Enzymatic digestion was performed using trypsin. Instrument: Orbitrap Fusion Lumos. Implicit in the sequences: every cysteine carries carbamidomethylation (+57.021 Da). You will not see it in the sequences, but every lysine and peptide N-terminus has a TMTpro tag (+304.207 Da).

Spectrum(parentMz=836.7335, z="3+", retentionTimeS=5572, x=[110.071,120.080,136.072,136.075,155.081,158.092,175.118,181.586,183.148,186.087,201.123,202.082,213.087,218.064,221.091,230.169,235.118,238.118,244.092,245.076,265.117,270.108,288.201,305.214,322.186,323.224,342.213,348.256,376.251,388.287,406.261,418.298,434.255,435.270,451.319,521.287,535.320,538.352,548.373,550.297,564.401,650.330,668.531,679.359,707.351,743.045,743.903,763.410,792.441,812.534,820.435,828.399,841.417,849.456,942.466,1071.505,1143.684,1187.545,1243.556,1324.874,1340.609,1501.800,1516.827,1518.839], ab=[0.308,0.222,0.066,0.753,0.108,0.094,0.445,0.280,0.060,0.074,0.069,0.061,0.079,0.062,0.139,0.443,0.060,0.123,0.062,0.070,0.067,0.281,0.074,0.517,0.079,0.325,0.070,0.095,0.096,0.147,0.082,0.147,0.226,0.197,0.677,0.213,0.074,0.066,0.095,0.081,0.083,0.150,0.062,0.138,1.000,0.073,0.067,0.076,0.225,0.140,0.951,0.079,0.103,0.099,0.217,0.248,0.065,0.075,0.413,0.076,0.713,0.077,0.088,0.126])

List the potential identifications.
1) ESEGLYGQPGDETYQDIFR - 99%

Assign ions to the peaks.
Imm-F 120.080
Imm-Y 136.075
PG internal 155.081
y1-NH3 158.092
y1 175.118
GQ internal 186.087
YG internal 221.091
QD internal 244.092
DE internal 245.076
TY internal 265.117
PGD internal 270.108
cleaved tag 305.214
y2 322.186
a1 406.261
b1 434.255
y3 435.270
b2 521.287
y4 550.297
b3 650.330
a4 679.359
b4 707.351
a5 792.441
b5 820.435
y6 841.417
y7 942.466
y8 1071.505
y10 1243.556
y11 1340.609

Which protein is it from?
Arf-GAP with coiled-coil, ANK repeat and PH domain-containing protein 2 (Acap2, Q6ZQK5), residues 729 to 747.